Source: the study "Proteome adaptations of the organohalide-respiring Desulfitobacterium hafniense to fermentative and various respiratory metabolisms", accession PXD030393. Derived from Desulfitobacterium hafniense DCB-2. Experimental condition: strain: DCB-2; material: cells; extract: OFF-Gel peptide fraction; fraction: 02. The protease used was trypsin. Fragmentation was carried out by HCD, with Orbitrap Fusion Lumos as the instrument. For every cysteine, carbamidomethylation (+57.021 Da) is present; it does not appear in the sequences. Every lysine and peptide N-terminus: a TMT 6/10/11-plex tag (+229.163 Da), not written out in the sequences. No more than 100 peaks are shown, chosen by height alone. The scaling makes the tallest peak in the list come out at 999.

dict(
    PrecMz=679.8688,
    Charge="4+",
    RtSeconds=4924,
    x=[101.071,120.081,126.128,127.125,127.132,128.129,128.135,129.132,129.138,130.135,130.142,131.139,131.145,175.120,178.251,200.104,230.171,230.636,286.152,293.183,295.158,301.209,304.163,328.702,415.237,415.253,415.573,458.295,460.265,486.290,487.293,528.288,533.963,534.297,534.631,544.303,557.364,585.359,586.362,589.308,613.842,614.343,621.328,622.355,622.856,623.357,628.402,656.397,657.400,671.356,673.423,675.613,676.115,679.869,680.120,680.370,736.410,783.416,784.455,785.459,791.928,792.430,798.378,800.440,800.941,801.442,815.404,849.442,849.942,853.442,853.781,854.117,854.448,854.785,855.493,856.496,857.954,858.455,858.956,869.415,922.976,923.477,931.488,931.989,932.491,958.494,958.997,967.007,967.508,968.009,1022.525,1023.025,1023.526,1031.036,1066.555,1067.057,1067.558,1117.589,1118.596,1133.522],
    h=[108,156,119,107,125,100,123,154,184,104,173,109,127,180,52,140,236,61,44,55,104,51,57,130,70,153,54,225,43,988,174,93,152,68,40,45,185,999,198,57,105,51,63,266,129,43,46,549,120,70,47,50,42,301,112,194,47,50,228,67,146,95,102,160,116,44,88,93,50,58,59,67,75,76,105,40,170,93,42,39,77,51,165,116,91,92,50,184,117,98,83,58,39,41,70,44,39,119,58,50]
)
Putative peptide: AGGAVAQAFDQIDKAPEERER, 99%
PTMs: only the fixed ones; Calculated monoisotopic mass: 2715.4346 Da; Precursor error: +4.2 ppm; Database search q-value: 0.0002; Neutral mass: 2715.446 Da
Fragment annotation: 101.071 is immonium Q, 120.081 is immonium F, 126.128 is reporter, 127.125 is reporter, 127.132 is reporter, 128.129 is reporter, 128.135 is reporter, 129.132 is reporter, 129.138 is reporter, 130.135 is reporter, 130.142 is reporter, 131.139 is reporter, 131.145 is reporter, 175.120 is y1, 200.104 is int(AQ), 230.171 is intact tag, 230.636 is y3 2+, 286.152 is y2-H2O, 295.158 is y4 2+, 301.209 is b1, 304.163 is y2, 415.237 is y8 3+, 415.253 is b3, 415.573 is y8 3+ 13C, 458.295 is a4, 460.265 is y3, 486.290 is b4, 487.293 is b4 13C, 533.963 is y11 3+, 534.297 is y11 3+ 13C, 534.631 is y11 3+ 13C2, 557.364 is a5, 585.359 is b5, 586.362 is b5 13C, 589.308 is y4, 613.842 is y8-NH3 2+, 614.343 is y8-NH3 2+ 13C, 621.328 is y13 3+, 622.355 is y8 2+, 622.856 is y8 2+ 13C, 623.357 is y8 2+ 13C2, 628.402 is a6, 656.397 is b6, 657.400 is b6 13C, 671.356 is y9-NH3 2+, 675.613 is precursor-NH3 4+, 679.869 is precursor 4+, 680.120 is precursor 4+ 13C, 680.370 is precursor 4+ 13C2, 736.410 is y10 2+, 784.455 is b7, 785.459 is b7 13C, 791.928 is y11-NH3 2+, 792.430 is y11-NH3 2+ 13C, 798.378 is y6-NH3, 800.440 is y11 2+, 800.941 is y11 2+ 13C, 801.442 is y11 2+ 13C2, 815.404 is y6, 849.442 is y12-NH3 2+, 849.942 is y12-NH3 2+ 13C, 855.493 is b8, 856.496 is b8 13C, 857.954 is y12 2+, 858.455 is y12 2+ 13C, 858.956 is y12 2+ 13C2, 869.415 is y7-NH3, 922.976 is y13-NH3 2+, 923.477 is y13-NH3 2+ 13C, 931.488 is y13 2+, 931.989 is y13 2+ 13C, 932.491 is y13 2+ 13C2, 958.494 is y14-NH3 2+, 958.997 is y14-NH3 2+ 13C, 967.007 is y14 2+, 967.508 is y14 2+ 13C, 968.009 is y14 2+ 13C2, 1022.525 is y15-NH3 2+, 1023.025 is y15-NH3 2+ 13C, 1023.526 is y15-NH3 2+ 13C2, 1031.036 is y15 2+, 1066.555 is y16 2+, 1067.057 is y16 2+ 13C, 1067.558 is y16 2+ 13C2, 1117.589 is b10, 1118.596 is b10 13C